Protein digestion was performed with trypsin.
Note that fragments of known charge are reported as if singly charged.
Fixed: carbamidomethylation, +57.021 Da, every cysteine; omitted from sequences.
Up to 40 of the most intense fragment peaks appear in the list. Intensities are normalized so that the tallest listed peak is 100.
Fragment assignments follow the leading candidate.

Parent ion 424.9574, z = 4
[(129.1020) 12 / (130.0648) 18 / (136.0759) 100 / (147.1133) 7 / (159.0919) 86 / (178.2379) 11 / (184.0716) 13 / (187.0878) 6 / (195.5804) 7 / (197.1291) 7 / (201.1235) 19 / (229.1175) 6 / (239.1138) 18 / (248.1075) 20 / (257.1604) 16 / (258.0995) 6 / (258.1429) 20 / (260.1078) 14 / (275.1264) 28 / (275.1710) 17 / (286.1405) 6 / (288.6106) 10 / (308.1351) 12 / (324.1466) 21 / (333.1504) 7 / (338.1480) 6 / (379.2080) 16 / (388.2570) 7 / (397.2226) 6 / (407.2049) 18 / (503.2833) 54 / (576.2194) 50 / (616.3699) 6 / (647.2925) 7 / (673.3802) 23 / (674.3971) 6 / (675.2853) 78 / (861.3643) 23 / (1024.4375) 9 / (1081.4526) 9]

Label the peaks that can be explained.
| m/z | ion |
|---|---|
| 129.1020 | y1-H2O |
| 136.0759 | immonium Y |
| 147.1133 | y1 |
| 159.0919 | immonium W |
| 195.5804 | b3^2 |
| 201.1235 | int(EV-CO) |
| 229.1175 | int(EV) |
| 257.1604 | y2-H2O |
| 258.1429 | y2-NH3 |
| 275.1264 | b2 |
| 275.1710 | y2 |
| 286.1405 | int(GEV) |
| 288.6106 | b5^2 |
| 338.1480 | b6^2 |
| 388.2570 | y3 |
| 503.2833 | y4 |
| 576.2194 | b5 |
| 616.3699 | y5 |
| 647.2925 | a6 |
| 675.2853 | b6 |
| 861.3643 | b7 |
| 1024.4375 | b8 |
| 1081.4526 | b9 |

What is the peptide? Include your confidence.
HHN[Deamidated]GEVWYGIDIQK 0.98

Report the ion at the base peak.
The ion at m/z 136.0759 is immonium Y, corresponding to the immonium ion of tyrosine.

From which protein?
T-complex protein 1 subunit eta (LOC113507248, A0A7E5WZQ1, Trichoplusia ni), residues 468 to 481.

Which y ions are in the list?
y1, y2, y3, y4 and y5.